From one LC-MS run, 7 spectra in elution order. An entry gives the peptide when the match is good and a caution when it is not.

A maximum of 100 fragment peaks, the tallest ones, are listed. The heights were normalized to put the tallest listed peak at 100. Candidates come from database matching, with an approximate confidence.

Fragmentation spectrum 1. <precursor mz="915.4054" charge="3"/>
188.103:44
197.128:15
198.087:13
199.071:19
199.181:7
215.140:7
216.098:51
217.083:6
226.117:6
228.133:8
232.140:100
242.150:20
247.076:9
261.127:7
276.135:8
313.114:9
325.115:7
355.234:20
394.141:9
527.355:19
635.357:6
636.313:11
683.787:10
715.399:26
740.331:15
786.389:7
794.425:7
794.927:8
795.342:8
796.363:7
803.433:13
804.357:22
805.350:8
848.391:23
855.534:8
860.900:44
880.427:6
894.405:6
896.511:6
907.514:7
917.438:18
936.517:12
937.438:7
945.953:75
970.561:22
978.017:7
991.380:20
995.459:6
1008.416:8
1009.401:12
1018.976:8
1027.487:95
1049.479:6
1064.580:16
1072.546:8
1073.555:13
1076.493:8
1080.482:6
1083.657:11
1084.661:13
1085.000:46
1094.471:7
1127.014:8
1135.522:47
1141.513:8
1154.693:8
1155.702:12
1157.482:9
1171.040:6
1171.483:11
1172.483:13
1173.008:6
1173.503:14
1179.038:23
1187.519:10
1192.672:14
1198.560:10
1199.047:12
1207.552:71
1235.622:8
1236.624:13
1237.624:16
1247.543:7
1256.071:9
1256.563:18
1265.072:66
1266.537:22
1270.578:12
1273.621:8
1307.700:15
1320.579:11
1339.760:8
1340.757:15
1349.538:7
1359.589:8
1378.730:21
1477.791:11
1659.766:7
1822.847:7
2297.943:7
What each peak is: 232.140 (y2 +GR); 1009.401 (y7); 683.787 (y10++ +NSR); 740.331 (y11++ +I); 804.357 (y12++ +Q); 860.900 (y13++ +L); 917.438 (y14++ +I); 945.953 (y15++ +G); 1027.487 (y16++ +Y); 1085.000 (y17++ +D); 1135.522 (y18++ +T); 1179.038 (y19++ +S); 1207.552 (y20++ +G); 1265.072 (y21++ +D); 216.098 (b2 +NT); 991.380 (y7-H2O); 1349.538 (y10-NH3); 937.438 (y15-NH3++); 1018.976 (y16-NH3++); 1076.493 (y17-NH3++); 1127.014 (y18-NH3++); 198.087 (b2-H2O); 199.071 (b2-NH3); 313.114 (b3-H2O); 1247.543 (b12-H2O); 188.103 (a2); 217.083 (int. TD); 228.133 (int. IN); 242.150 (int. LQ); 355.234 (int. ILQ)
What it could be:
- NTDGSTDYGILQINSRW(+15.99)WC(+57.02)NDGR [35%]
- NTDGSTDYGILQINSRWW(+15.99)C(+57.02)NDGR [35%]
- something else [30%]
The doubt is over which residue is modified.

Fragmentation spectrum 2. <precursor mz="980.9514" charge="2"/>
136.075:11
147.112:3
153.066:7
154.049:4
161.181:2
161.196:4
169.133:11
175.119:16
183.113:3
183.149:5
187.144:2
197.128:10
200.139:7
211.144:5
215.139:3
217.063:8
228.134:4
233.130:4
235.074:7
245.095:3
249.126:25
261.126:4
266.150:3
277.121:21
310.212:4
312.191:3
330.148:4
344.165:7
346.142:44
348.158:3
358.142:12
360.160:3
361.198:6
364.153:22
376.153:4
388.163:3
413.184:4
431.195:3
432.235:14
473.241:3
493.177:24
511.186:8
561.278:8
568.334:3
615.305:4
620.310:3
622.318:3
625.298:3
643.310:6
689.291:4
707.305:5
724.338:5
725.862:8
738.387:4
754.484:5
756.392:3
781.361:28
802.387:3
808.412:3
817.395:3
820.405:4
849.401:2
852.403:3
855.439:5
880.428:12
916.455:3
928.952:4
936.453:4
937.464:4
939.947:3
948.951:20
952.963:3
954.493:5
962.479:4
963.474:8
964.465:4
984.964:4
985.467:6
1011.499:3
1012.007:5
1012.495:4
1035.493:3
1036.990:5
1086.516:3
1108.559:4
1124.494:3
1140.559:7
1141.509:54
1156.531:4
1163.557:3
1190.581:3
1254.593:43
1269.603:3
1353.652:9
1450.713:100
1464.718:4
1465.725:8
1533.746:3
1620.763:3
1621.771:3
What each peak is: 175.119 (y1 +R); 361.198 (y2 +W); 432.235 (y3 +A); 561.278 (y4 +E); 724.338 (y5 +Y); 781.361 (y6 +G); 880.428 (y7 +V); 1141.509 (y9 +C(+57.02)T); 1254.593 (y10 +I); 1353.652 (y11 +V); 1450.713 (y12 +P); 725.862 (y12++); 277.121 (b2 +M(+31.99)L); 364.153 (b3 +S); 511.186 (b4 +M(+15.99)); 707.305 (b6 +PV); 963.474 (y8-H2O); 1533.746 (y13-CH4SO); 346.142 (b3-H2O); 493.177 (b4-H2O); 643.310 (b6-CH4SO); 756.392 (b7-CH4SO); 802.387 (b7-H2O); 249.126 (a2); 948.951 (precursor-CH4SO++); 169.133 (int. PV-CO); 197.128 (int. PV); 217.063 (int. SM(+15.99)-H2O); 235.074 (int. SM(+15.99)); 245.095 (int. M(+15.99)P); 310.212 (int. PVI); 330.148 (int. LSM(+15.99)-H2O); 344.165 (int. M(+15.99)PV); 348.158 (int. LSM(+15.99)); 431.195 (int. SM(+15.99)PV); 136.075 (Imm-Y)
What it could be:
- M(+31.99)LSM(+15.99)PVIC(+57.02)TVGYEAWR [90%]

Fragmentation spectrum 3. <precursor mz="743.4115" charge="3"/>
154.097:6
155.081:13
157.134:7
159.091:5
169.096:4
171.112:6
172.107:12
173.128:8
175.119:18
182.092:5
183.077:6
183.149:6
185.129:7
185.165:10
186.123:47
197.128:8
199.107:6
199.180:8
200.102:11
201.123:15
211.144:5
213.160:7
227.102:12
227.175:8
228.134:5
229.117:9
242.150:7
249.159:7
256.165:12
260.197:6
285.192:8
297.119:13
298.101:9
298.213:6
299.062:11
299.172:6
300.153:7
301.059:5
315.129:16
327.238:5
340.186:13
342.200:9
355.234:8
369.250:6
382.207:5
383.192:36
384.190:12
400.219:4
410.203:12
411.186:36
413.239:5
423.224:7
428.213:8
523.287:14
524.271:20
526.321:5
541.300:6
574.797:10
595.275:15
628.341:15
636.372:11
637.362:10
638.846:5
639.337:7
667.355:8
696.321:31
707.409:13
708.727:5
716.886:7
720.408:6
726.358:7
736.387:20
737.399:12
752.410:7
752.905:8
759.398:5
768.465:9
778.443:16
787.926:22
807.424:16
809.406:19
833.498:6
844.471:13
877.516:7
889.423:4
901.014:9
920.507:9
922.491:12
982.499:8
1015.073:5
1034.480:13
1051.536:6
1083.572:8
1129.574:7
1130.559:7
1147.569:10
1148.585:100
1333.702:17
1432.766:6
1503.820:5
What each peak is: 260.197 (y2 +IK); 423.224 (y3 +M(+31.99)); 595.275 (y5 +GD); 696.321 (y6 +T); 809.406 (y7 +I); 922.491 (y8 +L); 1051.536 (y9 +E); 1148.585 (y10 +P); 574.797 (y10++); 638.846 (y11++ +K); 1333.702 (y12 +G); 667.355 (y12++); 1432.766 (y13 +V); 716.886 (y13++); 1503.820 (y14 +A); 752.410 (y14++); 787.926 (y15++ +A); 844.471 (y16++ +I); 901.014 (y17++ +L); 1015.073 (y19++ +DI); 200.102 (b2 +QA); 315.129 (b3 +D); 428.213 (b4 +I); 541.300 (b5 +L); 182.092 (b2-H2O); 183.077 (b2-NH3); 297.119 (b3-H2O); 298.101 (b3-NH3); 410.203 (b4-H2O); 411.186 (b4-NH3); 523.287 (b5-H2O); 524.271 (b5-NH3); 636.372 (b6-H2O); 637.362 (b6-NH3); 707.409 (b7-H2O); 778.443 (b8-H2O); 877.516 (b9-H2O); 172.107 (a2); 400.219 (a4); 737.399 (precursor-H2O+++); 157.134 (int. IA-CO); 171.112 (int. AV); 185.129 (int. IA); 186.123 (int. GK); 199.107 (int. PE-CO); 199.180 (int. IL-CO); 201.123 (int. DI-CO); 227.102 (int. PE); 227.175 (int. IL); 228.134 (int. AVG); 229.117 (int. DI); 242.150 (int. AAV); 256.165 (int. IAA); 285.192 (int. VGK); 298.213 (int. LIA); 299.172 (int. AAVG); 300.153 (int. ADI); 340.186 (int. PEL); 342.200 (int. DIL); 355.234 (int. IAAV); 369.250 (int. LIAA); 413.239 (int. ADIL)
What it could be:
- QADILIAAVGKPELITGDM(+31.99)IK [90%]

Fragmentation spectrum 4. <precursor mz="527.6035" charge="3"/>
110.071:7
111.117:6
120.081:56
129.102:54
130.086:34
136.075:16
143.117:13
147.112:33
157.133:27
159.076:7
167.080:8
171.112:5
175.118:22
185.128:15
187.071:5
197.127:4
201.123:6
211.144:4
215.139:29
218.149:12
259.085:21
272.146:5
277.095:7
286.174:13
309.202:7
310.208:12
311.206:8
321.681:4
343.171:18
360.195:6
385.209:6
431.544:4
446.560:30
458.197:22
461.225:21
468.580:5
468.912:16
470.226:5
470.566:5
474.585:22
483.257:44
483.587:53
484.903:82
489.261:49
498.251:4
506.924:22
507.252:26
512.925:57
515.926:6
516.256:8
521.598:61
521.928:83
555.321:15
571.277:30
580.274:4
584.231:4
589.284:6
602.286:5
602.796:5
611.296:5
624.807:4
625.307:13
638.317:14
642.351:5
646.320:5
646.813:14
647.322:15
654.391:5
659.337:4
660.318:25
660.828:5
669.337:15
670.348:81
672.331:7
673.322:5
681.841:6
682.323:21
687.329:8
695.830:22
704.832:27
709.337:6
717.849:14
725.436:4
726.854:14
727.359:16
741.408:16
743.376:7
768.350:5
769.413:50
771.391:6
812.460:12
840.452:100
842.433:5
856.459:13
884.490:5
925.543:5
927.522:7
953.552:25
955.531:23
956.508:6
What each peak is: 147.112 (y1 +K); 218.149 (y2 +A); 489.261 (y14+++); 187.071 (b2 +DA); 343.171 (b3 +R); 458.197 (b4 +D); 571.277 (b5 +I); 670.348 (b6 +V); 769.413 (b7 +V); 385.209 (b7++); 840.452 (b8 +A); 953.552 (b9 +L); 611.296 (b11++ +TE(+37.95)); 646.813 (b12++ +A); 682.323 (b13++ +A); 717.849 (b14++ +A); 129.102 (y1-H2O); 130.086 (y1-NH3); 201.123 (y2-NH3); 602.286 (b11-H2O++); 673.322 (b13-H2O++); 709.337 (b14-NH3++); 159.076 (a2); 642.351 (a6); 812.460 (a8); 925.543 (a9); 521.598 (precursor-H2O+++); 521.928 (precursor-NH3+++); 286.174 (int. ALT)
What it could be:
- DARDIVVALTEAAAK + a calcium ion in place of two protons (+37.947 Da) (site open) [90%]

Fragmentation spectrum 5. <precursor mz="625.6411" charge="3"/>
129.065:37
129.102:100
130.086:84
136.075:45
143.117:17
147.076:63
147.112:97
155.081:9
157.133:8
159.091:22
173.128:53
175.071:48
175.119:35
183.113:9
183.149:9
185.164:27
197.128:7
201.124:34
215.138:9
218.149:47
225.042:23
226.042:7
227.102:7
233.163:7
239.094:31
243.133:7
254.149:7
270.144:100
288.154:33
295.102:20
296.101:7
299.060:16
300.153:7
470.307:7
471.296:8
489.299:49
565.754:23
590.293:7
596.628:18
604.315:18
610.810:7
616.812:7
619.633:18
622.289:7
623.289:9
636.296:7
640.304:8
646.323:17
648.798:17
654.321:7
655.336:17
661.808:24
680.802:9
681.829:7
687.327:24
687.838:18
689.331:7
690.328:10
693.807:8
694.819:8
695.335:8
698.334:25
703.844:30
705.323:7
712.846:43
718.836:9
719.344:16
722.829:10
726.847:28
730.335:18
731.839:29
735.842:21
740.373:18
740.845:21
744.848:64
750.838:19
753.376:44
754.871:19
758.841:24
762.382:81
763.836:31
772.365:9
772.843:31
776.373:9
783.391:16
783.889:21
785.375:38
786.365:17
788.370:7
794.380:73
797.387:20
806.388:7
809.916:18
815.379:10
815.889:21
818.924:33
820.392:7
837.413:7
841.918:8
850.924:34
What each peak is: 147.112 (y1 +K); 218.149 (y2 +A); 489.299 (y5 +GTL); 687.327 (y13++); 744.848 (y14++ +D); 794.380 (y15++ +V); 850.924 (y16++ +I); 596.628 (y17+++ +S); 175.071 (b2 +SS); 288.154 (b3 +I); 129.102 (y1-H2O); 130.086 (y1-NH3); 201.124 (y2-NH3); 471.296 (y5-H2O); 655.336 (y13-CH4SO++); 712.846 (y14-CH4SO++); 735.842 (y14-H2O++); 762.382 (y15-CH4SO++); 785.375 (y15-H2O++); 818.924 (y16-CH4SO++); 841.918 (y16-H2O++); 270.144 (b3-H2O); 147.076 (a2); 619.633 (precursor-H2O+++); 300.153 (int. DAL)
What it could be:
- SSIVDALSTM(+15.99)VIDGTLAK, carrying a calcium ion in place of two protons (+37.947 Da) at an undetermined site [40%]
- something else [60%]

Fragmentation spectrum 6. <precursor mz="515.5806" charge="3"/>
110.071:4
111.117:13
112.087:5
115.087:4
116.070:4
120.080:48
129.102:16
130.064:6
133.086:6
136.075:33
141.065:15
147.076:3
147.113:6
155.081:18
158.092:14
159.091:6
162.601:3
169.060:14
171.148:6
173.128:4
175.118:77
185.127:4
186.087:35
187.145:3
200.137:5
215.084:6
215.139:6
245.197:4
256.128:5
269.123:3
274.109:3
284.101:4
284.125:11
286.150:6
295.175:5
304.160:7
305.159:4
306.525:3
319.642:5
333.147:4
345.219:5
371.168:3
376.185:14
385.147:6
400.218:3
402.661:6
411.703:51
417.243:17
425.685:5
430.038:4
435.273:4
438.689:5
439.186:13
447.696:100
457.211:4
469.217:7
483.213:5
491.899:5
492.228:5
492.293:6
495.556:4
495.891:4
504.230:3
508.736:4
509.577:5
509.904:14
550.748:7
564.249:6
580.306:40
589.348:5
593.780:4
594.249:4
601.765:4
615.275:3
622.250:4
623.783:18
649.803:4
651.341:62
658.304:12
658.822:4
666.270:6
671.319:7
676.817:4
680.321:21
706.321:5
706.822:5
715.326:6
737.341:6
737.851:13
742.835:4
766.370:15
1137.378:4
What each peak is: 175.118 (y1 +R); 304.160 (y2 +E); 417.243 (y3 +L); 580.306 (y4 +Y); 651.341 (y5 +A); 402.661 (y6++ +D(+37.95)); 508.736 (y8++ +VI); 623.783 (y10++ +TE); 680.321 (y11++ +L); 737.341 (y12++ +N); 491.899 (y12+++); 186.087 (b2 +AN); 400.218 (b4 +LT); 286.150 (y2-H2O); 564.249 (y9-H2O++); 615.275 (y10-NH3++); 671.319 (y11-H2O++); 169.060 (b2-NH3); 158.092 (a2); 509.577 (precursor-H2O+++); 509.904 (precursor-NH3+++); 112.087 (Imm-R-NH3); 136.075 (Imm-Y)
What it could be:
- ANLTEVIDAYLER + a calcium ion in place of two protons (+37.947 Da) (site open) [90%]

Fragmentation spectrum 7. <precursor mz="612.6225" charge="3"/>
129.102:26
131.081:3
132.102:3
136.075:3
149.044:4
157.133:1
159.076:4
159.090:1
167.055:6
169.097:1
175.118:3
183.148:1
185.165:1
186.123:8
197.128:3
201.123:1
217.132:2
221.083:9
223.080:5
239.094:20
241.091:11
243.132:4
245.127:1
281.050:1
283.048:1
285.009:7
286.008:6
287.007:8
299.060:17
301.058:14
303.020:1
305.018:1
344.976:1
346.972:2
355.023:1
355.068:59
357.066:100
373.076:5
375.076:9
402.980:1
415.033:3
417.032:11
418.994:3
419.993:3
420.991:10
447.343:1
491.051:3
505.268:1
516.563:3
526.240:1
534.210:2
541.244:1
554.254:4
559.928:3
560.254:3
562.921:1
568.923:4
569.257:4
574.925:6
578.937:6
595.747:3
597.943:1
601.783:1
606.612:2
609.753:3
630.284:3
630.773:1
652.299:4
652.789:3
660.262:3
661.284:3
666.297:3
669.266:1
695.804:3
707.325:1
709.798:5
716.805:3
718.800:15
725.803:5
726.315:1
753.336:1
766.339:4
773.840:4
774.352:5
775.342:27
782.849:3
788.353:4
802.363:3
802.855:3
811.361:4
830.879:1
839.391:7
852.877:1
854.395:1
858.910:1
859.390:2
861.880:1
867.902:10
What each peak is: nothing assigned
What it could be: not identified

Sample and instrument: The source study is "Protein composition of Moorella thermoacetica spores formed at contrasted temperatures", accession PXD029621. The origin of the sample is Moorella thermoacetica ATCC 39073. The study asks how sporulation temperature affects the structure and protein composition of Moorella thermoacetica spores. Spores were produced at the optimal (55 °C) or low-limit (45 °C) temperature, and total spore protein extracts were compared by label-free shotgun proteomics on three biological replicates per temperature. Sample details: strain: ATCC 39073; material: spores; treatment: sporulation at 55 °C; medium: meat liver agar; extract: total spore protein extract. Digestion enzyme: trypsin. Fragment spectra were generated by HCD and measured on Exactive Plus.